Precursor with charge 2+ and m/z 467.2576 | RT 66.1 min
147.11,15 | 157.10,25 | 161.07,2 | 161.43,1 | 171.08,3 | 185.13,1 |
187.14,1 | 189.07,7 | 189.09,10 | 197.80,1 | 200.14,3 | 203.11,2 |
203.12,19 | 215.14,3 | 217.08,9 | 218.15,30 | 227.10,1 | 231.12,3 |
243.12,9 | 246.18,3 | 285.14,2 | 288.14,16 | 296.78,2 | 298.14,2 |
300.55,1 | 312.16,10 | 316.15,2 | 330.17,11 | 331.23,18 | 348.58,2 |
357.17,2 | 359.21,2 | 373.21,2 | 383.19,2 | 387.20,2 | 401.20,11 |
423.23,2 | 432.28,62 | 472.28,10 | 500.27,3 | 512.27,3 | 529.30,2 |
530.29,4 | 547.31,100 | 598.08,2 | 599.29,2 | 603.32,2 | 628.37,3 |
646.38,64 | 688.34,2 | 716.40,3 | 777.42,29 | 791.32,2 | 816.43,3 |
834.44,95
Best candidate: VGMVN(deam)TLAK, near certain
Elemental formula: C40H72N10O13S
Precursor error: +0.6 ppm
Backbone bonds with an ion: 8 of 8
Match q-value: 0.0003
Source protein: Major outer membrane protein (Bd0427, Q6MQN4)
Residues: 234-242
Order taken from the database: none
Fragment ions: 147.11 y(1) +K; 218.15 y(2) +A; 331.23 y(3) +L; 432.28 y(4) +T; 547.31 y(5) +N(deam); 646.38 y(6) +V; 777.42 y(7) +M; 834.44 y(8) +G; 157.10 b(2) +VG; 288.14 b(3) +M; 200.14 y(2)-H2O; 529.30 y(5)-H2O; 628.37 y(6)-H2O; 816.43 y(8)-H2O; 161.07 internal GM-CO; 185.13 internal LA; 187.14 internal TL-CO; 189.07 internal GM; 189.09 internal N(deam)T-CO; 203.12 internal MV-CO; 215.14 internal TL; 217.08 internal N(deam)T; 231.12 internal MV; 298.14 internal VN(deam)T-H2O; 312.16 internal N(deam)TL-H2O; 316.15 internal VN(deam)T; 330.17 internal N(deam)TL; 401.20 internal N(deam)TLA

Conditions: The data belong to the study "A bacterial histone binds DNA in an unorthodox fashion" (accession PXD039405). Sample details: organism: Bdellovibrio bacteriovorus; material: cells; extract: whole cell extract; method: Q Exactive, HCD, 120 min gradient. Digest: trypsin. Precursors were fragmented using HCD.